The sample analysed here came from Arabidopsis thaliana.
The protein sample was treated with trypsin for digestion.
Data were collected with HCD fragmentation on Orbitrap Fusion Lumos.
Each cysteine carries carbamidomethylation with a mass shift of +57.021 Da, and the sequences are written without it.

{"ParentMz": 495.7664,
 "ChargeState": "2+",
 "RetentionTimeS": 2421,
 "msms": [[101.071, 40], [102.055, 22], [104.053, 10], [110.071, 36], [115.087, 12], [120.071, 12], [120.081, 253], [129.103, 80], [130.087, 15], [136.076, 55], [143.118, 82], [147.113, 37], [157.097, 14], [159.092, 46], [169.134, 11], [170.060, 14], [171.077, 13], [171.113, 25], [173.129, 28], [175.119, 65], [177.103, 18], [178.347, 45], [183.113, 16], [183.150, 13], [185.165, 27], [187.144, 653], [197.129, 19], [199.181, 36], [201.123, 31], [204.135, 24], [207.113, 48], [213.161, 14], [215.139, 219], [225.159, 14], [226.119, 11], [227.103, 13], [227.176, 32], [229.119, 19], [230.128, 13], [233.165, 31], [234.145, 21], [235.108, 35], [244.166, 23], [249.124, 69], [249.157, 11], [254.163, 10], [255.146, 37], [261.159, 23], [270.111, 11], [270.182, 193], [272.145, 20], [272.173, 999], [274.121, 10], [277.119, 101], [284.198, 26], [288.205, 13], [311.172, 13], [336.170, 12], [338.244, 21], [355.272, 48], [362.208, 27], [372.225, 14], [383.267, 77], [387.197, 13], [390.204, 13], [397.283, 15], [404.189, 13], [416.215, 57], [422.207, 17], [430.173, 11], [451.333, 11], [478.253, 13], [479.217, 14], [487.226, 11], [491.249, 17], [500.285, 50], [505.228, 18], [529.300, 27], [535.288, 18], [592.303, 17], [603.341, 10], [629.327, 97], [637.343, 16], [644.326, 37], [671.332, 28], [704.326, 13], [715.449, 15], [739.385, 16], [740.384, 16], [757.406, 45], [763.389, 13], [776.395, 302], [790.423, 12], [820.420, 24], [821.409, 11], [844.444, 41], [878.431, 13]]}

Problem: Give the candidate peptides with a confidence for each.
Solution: TLFEIDPR
Confidence: 99%

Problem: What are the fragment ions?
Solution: 175.119: y1 | 272.173: y2 | 387.197: y3 | 500.285: y4 | 629.327: y5 | 776.395: y6 | 215.139: b2 | 362.208: b3 | 491.249: b4 | 254.163: y2-H2O | 255.146: y2-NH3 | 197.129: b2-H2O | 187.144: a2 | 201.123: internal ID-CO | 229.119: internal ID | 233.165: internal LF-CO | 249.124: internal FE-CO | 261.159: internal LF | 277.119: internal FE | 390.204: internal LFE | 505.228: internal FEID | 102.055: imm(E) | 120.081: imm(F)

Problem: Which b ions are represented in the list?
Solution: b2, b3 and b4.

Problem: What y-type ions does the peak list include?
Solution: y1, y2, y3, y4, y5 and y6.

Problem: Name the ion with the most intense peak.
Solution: The peak at m/z 272.173 belongs to y2, i.e. the last 2 residues (PR), charge 1+.

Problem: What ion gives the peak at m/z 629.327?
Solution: The m/z 629.327 peak is y5, meaning the last 5 residues (EIDPR), charge 1+.